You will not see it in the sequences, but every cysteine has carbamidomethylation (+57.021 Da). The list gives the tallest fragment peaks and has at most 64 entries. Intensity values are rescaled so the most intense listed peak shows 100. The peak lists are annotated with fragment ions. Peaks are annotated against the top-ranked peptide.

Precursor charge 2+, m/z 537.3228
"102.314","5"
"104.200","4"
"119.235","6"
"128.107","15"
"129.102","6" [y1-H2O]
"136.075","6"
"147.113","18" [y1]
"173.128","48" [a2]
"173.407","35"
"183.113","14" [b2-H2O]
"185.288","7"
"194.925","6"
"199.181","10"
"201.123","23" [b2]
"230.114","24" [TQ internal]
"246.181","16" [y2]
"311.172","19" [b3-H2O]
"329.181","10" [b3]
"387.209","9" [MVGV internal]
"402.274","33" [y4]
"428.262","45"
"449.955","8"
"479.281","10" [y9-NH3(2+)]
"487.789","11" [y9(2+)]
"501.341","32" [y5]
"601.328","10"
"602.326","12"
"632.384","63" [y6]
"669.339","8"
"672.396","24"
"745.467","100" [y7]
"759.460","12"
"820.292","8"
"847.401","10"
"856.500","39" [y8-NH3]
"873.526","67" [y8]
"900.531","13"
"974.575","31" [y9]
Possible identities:
- VTQLMVGVVK - high
PTMs: none
Elemental formula: C48H88N12O13S
Theoretical neutral mass: 1072.6315 Da
Intensity explained: 70%
Bonds covered: 8 of 9
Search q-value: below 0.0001
Protein: Penicillin-binding protein A (pbpA, A0A0D8FUB7)
Observed mass: 1072.631 Da
Order taken from the database: G7-V8

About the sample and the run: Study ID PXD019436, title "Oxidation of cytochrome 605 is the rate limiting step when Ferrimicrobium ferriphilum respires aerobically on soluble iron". Sample: Ferrimicrobium acidiphilum DSM 19497. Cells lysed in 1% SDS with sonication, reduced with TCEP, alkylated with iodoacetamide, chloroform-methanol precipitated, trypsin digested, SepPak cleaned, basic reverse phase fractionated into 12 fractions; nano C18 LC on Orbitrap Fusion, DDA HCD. Sample conditions: strain: DSM 19497; material: cells. Protease for the digest: trypsin. Fragmentation was carried out by HCD, with Orbitrap Fusion as the instrument.